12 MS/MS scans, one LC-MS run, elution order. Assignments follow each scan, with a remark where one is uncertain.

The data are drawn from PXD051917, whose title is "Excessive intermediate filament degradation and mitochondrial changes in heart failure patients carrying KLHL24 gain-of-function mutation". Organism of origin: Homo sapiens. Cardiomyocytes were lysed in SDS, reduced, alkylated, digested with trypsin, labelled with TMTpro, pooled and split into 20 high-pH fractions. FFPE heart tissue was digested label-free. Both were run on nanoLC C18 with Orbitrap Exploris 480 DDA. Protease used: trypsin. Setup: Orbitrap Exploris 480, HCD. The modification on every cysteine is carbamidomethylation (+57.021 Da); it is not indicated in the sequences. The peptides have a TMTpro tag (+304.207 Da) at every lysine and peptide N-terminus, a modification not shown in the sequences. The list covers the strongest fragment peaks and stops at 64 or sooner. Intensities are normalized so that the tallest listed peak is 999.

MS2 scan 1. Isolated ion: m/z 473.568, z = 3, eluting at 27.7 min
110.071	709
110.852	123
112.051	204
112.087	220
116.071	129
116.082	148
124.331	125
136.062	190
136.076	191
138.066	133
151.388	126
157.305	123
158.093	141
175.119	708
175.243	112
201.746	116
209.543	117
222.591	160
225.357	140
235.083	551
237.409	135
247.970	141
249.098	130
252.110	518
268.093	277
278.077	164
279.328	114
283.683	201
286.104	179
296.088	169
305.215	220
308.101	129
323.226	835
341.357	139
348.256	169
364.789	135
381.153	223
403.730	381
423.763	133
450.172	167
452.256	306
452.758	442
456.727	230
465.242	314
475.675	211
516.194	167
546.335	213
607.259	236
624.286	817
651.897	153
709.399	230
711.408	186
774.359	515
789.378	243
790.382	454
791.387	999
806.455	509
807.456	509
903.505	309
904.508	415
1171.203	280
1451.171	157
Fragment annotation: none
Best match: not identified

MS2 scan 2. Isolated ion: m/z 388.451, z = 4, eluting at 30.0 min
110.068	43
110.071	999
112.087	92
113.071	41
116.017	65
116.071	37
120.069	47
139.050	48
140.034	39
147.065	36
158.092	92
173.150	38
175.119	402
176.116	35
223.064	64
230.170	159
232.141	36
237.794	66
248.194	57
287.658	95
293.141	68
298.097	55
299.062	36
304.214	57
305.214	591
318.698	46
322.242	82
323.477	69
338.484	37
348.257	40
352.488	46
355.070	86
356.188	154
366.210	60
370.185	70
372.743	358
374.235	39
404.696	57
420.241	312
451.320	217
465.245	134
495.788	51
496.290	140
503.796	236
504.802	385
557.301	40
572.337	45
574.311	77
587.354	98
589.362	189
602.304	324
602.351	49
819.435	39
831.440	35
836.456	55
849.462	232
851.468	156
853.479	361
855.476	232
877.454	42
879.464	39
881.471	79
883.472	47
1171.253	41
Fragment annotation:
mz,ion
110.071,imm H
305.214,whole tag
602.304,b2
451.320,y1
465.245,b1
574.311,a2
370.185,b3²⁺
338.484,b5³⁺
Best match: CHHCNSK
Estimated probability: 0.70
Runners-up: something else, 0.30

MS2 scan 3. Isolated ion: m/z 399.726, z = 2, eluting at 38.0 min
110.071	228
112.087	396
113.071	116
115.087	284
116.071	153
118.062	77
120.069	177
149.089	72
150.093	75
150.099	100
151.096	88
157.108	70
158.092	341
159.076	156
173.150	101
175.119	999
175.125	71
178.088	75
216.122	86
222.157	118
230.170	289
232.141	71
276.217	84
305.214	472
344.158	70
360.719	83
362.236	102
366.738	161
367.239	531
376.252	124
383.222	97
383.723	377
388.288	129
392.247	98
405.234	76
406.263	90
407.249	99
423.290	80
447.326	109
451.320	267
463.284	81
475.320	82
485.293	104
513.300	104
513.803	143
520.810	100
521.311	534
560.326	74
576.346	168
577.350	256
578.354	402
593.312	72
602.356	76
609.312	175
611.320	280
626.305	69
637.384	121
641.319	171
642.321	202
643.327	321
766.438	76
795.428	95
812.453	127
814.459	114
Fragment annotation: none
Best match: unidentified

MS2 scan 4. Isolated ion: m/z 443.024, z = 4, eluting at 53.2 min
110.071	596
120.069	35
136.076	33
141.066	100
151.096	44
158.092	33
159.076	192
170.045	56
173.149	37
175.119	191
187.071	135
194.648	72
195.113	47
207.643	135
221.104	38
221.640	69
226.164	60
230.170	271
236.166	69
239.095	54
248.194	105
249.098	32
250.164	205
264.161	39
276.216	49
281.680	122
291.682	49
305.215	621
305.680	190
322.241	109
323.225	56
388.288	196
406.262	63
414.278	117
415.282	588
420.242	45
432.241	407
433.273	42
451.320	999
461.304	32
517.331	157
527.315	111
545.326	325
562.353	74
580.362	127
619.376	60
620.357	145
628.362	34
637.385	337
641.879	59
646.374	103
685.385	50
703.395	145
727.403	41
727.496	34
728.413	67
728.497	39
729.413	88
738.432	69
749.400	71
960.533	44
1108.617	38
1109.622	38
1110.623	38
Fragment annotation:
mz,ion
451.320,y1
305.215,whole tag
110.071,imm H
620.357,b3
749.400,b4
406.262,b1
226.164,y1²⁺
Best match: TVDEHKK
Estimated probability: 0.50
Runners-up: TVDTLLALGEK with an M+1 precursor, 0.25; something else, 0.25

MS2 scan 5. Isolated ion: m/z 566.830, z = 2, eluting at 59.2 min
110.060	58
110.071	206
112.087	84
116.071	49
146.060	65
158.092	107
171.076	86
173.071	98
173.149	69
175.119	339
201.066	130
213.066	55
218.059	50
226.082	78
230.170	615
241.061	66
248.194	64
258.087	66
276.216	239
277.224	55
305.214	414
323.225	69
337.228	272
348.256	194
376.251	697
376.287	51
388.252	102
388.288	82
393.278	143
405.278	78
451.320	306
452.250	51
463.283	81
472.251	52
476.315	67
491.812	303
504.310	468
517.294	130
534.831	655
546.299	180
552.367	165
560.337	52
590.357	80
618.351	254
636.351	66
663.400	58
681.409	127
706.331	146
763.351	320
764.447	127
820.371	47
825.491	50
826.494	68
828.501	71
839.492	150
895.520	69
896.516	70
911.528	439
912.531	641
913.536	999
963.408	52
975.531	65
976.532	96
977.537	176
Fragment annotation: none
Best match: unidentified

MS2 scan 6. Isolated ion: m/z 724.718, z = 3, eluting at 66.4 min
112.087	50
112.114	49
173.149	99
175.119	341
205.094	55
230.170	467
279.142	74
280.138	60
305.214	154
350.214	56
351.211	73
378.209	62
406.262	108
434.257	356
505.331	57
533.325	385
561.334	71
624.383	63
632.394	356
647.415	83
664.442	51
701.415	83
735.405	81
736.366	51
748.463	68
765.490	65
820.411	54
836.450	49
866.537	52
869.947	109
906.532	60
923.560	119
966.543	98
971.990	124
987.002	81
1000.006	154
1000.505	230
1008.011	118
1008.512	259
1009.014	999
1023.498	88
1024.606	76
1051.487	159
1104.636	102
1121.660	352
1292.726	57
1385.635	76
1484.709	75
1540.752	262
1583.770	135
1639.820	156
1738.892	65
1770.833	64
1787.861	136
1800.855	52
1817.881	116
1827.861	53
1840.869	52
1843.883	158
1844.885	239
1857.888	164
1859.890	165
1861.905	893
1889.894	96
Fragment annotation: none
Best match: not identified

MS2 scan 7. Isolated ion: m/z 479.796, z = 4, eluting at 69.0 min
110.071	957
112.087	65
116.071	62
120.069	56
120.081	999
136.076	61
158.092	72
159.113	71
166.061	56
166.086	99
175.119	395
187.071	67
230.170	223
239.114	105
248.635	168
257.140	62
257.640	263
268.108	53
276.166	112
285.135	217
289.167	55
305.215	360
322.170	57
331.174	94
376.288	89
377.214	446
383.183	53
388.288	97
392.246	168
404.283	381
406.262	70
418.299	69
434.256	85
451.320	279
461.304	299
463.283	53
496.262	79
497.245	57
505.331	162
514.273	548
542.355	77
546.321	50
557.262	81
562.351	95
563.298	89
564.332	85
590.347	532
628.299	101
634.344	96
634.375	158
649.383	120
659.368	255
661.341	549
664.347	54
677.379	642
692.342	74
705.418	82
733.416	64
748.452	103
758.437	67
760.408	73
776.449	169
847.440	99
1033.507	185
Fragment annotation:
mz,ion
677.379,b4
590.347,b3
305.215,whole tag
451.320,y1
659.368,b4-H2O
776.449,b5
649.383,a4
748.452,a5
562.351,a3
406.262,b1
758.437,b5-H2O
Best match: TPSSVQEKK
Estimated probability: 0.85
Runners-up: something else, 0.15
Mods: only the fixed ones
Theoretical neutral mass: 1915.1560 Da
Species: Homo sapiens
Likely interfering peptide: VGESVFHTTR, charge 3, m/z 479.60; its peaks: y1 175.119, y2 276.166, y3 377.214, b2 461.304, y4 514.273, y5 661.341, y6 760.408, y7 847.440, y9 1033.507

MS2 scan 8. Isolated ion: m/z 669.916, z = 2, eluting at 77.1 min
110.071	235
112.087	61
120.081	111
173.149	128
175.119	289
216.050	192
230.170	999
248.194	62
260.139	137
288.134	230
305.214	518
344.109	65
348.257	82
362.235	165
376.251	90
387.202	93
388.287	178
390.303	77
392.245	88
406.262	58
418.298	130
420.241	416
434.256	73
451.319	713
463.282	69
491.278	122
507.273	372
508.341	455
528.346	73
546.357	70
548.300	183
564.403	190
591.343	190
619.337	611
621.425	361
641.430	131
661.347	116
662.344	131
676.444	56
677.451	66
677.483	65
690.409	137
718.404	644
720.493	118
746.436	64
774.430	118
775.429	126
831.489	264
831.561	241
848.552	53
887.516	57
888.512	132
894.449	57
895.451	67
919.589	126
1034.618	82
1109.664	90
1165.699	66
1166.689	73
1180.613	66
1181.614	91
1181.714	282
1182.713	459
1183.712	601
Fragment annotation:
mz,ion
451.319,y1
718.404,b4
305.214,whole tag
420.241,b1
621.425,y3
564.403,y2
690.409,a4
888.512,b6
775.429,b5
919.589,y6
491.278,b2
392.245,a1
463.282,a2
848.552,y5
Best match: DANLGLK
Estimated probability: 0.45
Runners-up: something else, 0.55

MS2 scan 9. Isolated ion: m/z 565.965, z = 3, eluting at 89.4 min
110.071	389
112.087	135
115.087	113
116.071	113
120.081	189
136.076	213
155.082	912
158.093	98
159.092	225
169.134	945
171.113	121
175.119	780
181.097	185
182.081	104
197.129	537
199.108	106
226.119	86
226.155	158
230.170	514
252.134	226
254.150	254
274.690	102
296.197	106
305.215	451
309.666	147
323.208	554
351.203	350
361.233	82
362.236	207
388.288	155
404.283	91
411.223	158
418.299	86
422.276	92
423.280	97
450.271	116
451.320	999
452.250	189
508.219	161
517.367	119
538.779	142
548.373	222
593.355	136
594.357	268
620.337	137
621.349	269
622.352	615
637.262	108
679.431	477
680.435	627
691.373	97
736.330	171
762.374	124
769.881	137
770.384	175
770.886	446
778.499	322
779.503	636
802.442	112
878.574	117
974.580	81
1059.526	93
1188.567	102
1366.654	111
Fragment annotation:
mz,ion
175.119,y1
305.215,whole tag
159.092,imm W
736.330,y6
508.219,y4
538.779,y9²⁺
620.337,b2
112.087,imm R-NH3
637.262,y5
1188.567,y10-NH3
158.093,y1-NH3
691.373,b3
1059.526,y9-NH3
Best match: WEALRVESMDR
Estimated probability: 0.90
Mods: only the fixed ones
Theoretical neutral mass: 1694.8735 Da
Species: Homo sapiens

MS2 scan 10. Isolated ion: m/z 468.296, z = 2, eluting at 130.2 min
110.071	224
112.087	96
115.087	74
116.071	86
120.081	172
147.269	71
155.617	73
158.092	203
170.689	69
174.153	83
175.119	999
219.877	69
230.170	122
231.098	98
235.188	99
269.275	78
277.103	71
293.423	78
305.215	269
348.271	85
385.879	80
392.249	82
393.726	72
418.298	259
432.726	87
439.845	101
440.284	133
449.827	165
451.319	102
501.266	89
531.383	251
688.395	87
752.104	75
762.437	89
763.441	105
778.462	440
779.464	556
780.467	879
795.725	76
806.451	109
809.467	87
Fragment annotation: none
Best match: none found

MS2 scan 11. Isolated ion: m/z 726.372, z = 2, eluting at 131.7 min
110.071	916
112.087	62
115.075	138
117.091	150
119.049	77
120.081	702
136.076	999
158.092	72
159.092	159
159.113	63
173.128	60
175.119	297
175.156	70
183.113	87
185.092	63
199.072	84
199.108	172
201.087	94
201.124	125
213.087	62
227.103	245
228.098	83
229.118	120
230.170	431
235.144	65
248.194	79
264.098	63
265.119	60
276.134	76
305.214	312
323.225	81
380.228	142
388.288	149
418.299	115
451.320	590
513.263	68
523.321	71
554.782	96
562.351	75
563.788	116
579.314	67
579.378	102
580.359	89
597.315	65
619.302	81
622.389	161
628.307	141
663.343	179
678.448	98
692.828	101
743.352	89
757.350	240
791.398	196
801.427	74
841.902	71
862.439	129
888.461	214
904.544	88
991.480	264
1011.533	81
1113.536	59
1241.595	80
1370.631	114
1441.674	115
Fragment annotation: none
Best match: unidentified

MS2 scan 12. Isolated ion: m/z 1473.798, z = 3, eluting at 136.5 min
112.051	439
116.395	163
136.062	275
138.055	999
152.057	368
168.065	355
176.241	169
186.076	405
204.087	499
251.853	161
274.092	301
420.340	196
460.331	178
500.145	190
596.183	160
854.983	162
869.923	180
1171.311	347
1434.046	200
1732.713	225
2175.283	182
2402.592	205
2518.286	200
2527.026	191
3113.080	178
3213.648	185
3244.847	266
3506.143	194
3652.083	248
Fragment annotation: none
Best match: unidentified